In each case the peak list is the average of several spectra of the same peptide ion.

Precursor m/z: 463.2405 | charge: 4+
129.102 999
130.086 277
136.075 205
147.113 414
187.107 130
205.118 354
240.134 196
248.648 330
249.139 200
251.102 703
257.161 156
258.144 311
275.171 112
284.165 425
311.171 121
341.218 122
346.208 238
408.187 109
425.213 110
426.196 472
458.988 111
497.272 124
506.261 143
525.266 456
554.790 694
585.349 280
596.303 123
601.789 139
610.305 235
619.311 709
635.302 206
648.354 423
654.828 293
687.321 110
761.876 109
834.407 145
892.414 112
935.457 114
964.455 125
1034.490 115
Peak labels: 147.113 is y1+ +K; 275.171 is y2+ +Q; 346.208 is y3+ +A; 554.790 is y10++; 619.311 is y11++ +E; 654.828 is y12++ +A; 761.876 is y14++ +DV; 129.102 is y1-H2O+; 130.086 is y1-NH3+; 257.161 is y2-H2O+; 258.144 is y2-NH3+; 610.305 is y11-H2O++; 311.171 is b3-NH3+; 425.213 is b4-H2O+; 426.196 is b4-NH3+; 525.266 is b5-NH3+; 596.303 is b6-NH3+; 687.321 is b13-H2O++
Proposed sequence: QAKDVAESDRGFSLAQK
Confidence in the match: 90%
Not ruled out: none found
Mods: none
Elemental formula: C78H128N24O28
Share of listed intensity explained: 55%
Species: Escherichia coli
Stretches of unproven order: Q1-K3, D4-V5, S8-L14

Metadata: Species of origin: Escherichia coli. Fragmentation mode: HCD.